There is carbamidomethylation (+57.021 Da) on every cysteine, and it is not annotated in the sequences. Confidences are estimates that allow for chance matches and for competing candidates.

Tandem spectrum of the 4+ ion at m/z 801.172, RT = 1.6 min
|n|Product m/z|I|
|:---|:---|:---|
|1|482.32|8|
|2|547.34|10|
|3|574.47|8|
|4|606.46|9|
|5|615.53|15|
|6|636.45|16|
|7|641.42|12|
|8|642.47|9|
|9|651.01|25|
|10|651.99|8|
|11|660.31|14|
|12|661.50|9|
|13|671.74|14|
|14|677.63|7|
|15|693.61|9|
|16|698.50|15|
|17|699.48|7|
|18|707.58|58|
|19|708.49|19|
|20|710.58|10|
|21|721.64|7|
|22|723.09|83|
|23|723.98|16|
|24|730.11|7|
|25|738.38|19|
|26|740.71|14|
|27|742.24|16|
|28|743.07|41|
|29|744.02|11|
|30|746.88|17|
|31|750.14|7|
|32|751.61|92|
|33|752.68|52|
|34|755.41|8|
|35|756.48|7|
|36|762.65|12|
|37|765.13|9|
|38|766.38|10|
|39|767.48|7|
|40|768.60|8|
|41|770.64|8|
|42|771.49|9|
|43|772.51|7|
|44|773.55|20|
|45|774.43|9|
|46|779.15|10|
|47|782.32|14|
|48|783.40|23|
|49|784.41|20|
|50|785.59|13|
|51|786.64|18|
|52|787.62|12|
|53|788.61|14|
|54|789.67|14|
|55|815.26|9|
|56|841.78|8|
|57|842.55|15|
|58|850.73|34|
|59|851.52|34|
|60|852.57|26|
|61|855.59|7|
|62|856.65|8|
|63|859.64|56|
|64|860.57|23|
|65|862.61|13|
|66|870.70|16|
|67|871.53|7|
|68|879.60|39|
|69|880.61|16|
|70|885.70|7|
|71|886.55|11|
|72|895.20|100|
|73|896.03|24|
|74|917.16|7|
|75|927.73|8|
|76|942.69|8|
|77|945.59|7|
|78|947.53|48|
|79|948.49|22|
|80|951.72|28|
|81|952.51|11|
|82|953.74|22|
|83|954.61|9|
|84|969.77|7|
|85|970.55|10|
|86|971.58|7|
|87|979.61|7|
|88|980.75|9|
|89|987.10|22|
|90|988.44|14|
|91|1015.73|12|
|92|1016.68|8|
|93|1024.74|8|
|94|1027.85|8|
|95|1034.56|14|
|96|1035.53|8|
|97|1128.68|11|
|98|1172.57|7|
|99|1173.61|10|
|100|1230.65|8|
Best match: GLHFTLDYPQQLAESGPSILSPLTPHINR
How sure: about even, 50%
Alternative assignments: GLHFTLDYPQQLAESGPSLLSPLTPHINR, about even, 50%
Mass alone cannot separate the I and L versions.
Neutral mass: 3200.659 Da
Assignments (top candidate): y17(2+) 895.20; y14(2+) 751.61; y13(2+) 723.09; b12(2+) 707.58; y16(2+) 859.64; y8 or b8 947.53; b13(2+) 743.07; b16(2+) 879.60; y18(2+) 951.72; b11(2+) 651.01; y5 636.45; y9 1034.56; y19(2+) 1015.73; b7-H2O 766.38; y9 iso1 1035.53; y10(2+) 574.47; b10 1172.57

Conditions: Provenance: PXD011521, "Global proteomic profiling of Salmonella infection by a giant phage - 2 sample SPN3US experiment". Proteins were subjected to digestion with trypsin. Data were collected on LTQ Orbitrap Velos. Fragment masses are of low resolution, good to about 0.5 m/z.